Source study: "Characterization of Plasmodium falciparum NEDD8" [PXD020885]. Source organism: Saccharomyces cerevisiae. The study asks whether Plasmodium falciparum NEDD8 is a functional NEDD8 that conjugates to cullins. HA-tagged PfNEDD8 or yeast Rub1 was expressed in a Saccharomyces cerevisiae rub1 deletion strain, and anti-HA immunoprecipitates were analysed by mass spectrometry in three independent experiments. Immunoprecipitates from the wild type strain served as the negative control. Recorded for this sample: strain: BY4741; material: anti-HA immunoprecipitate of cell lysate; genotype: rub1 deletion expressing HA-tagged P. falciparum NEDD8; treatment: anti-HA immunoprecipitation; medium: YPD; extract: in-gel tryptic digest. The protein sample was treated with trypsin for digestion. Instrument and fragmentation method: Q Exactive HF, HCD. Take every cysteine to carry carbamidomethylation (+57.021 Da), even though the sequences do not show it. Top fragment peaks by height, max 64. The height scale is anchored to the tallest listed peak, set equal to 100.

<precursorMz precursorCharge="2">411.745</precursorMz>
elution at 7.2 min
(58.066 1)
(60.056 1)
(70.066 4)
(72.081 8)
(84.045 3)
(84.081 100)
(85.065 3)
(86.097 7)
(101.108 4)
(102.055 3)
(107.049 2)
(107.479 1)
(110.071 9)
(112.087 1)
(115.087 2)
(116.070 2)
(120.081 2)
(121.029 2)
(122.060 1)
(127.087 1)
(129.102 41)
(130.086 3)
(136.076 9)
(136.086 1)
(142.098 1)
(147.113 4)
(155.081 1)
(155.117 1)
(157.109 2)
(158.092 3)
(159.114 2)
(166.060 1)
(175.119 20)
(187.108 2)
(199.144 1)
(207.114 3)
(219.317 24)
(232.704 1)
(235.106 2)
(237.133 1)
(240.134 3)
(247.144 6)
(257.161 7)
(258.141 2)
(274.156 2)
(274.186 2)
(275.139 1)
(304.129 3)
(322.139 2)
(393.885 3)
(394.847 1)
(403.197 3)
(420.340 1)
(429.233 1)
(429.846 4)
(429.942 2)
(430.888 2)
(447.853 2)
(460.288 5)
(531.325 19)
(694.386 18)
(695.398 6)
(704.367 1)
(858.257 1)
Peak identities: {"175.119": "y(1)", "274.186": "y(2)", "460.288": "y(4)", "531.325": "y(5)", "694.386": "y(6)", "157.109": "y(1)-H2O", "158.092": "y(1)-NH3", "257.161": "y(2)-NH3", "274.156": "b(2)-H2O", "275.139": "b(2)-NH3", "101.108": "a(1)", "304.129": "int. YAS-H2O", "322.139": "int. YAS", "72.081": "imm. V", "84.081": "imm. K-NH3", "112.087": "imm. R-NH3", "136.076": "imm. Y"}
Assignment: KYASVVR
ID confidence: 98%
Chemical formula: C37H63N11O10; Share of listed intensity explained: 55%; Bond coverage: 5 of 6; Protein's organism: Saccharomyces cerevisiae; Precursor neutral mass: 821.475 Da